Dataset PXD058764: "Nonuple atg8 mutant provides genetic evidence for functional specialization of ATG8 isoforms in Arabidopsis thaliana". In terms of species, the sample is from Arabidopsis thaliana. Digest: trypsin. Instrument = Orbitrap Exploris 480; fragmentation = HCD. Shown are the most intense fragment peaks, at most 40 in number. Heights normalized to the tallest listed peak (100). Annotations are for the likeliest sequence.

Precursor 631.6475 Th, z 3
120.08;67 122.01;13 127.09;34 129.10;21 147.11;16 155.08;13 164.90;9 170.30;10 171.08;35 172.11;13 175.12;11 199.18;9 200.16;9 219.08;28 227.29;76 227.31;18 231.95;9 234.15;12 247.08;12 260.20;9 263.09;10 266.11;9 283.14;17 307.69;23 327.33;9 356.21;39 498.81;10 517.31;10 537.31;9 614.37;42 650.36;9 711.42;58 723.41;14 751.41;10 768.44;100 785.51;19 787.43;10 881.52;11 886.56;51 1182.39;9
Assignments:
175.12 → y1+
517.31 → y5+
614.37 → y6+
307.69 → y6++
711.42 → y7+
356.21 → y7++
768.44 → y8+
881.52 → y9+
650.36 → y13++
751.41 → y15++
263.09 → b2+
127.09 → internal GP-CO
155.08 → internal GP
537.31 → internal PPASAI
120.08 → Imm-F
Candidate: LC[Methylthio]EDSGLTFIGPPASAIR
Confidence: 99%
Next best: -
PTMs: methylthio (MMTS) blocking on C2
Formula: C82H133N21O26S2
Calculated mass: 1891.9172 Da
Intensity explained: 50%
Bond coverage: 9 of 17
Neutral mass: 1891.921 Da
Termini: one end was not made by the enzyme